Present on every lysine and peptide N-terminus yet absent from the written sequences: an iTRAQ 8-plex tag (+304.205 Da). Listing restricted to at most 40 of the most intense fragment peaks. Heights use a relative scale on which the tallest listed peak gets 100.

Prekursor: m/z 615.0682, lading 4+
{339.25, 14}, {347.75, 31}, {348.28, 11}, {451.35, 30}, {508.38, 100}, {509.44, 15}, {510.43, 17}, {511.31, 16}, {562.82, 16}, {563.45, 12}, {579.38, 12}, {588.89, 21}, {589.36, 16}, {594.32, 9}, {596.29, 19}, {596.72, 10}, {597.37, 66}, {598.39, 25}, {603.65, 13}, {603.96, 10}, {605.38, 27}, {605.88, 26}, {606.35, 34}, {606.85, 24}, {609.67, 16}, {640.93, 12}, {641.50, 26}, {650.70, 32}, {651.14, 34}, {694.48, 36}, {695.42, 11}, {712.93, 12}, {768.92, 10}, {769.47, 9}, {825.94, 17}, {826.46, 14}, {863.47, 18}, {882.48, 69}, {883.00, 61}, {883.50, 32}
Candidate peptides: {"GLSDGEWQM[Oxidation]VLNIWGK": 0.90}
Elemental formula: C97[13C]14H173N27[15N]2O31S
Theoretical neutral mass: 2456.2983 Da
Precursor error: -22.2 ppm
Bond coverage: 7 of 15
Order not fixed by the main ion series: G1-E6, W7-Q8, M9-L11
Annotation: y1 = 451.35; y2 = 508.38; y3 = 694.48; y3^2+ = 347.75; y8^2+ = 640.93; b6 = 863.47; b8^2+ = 589.36; b11^2+ = 768.92; b12^2+ = 825.94; b13^2+ = 882.48; y2 M+1 = 509.44; y3 M+1 = 695.42

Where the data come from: In terms of species, the sample is from Rattus norvegicus. Affinity purification of Flag-tagged MEF2A from primary neonatal rat cardiomyocytes was used to define the MEF2A interactome. Anti-Flag magnetic bead IP, acidic elution, trypsin digestion, iTRAQ 6-plex labelling, pooled, C18 desalting and high-pH reversed-phase fractionation; nano-LC C18 on Orbitrap Fusion with SPS-MS3 quantification. Digested with trypsin. Instrument = Orbitrap Fusion; fragmentation = CID. Fragment masses are of low resolution, good to about 0.5 m/z.